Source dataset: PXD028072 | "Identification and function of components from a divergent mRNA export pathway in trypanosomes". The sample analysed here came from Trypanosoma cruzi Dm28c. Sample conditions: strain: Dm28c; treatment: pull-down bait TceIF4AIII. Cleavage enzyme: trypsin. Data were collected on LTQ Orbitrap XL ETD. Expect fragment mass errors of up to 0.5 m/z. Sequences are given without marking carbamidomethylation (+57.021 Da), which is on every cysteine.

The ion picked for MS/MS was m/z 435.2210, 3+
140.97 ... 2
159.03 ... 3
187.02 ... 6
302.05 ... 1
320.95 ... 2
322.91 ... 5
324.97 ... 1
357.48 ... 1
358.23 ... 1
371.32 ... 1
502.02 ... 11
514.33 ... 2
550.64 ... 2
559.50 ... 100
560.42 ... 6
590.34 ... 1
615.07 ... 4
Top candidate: GEDGKVQNDTIK [0.90]
Calculated monoisotopic mass: 1302.6416 Da
Mass error: -0.3 ppm
Intensity explained: 81%
Backbone bonds with an ion: 2 of 11
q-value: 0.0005
Observed mass: 1302.641 Da
Order not shown by the fragments: G1-E2, G4-K12
What each peak is:
559.50 y10²⁺
502.02 y9²⁺
187.02 b2
159.03 a2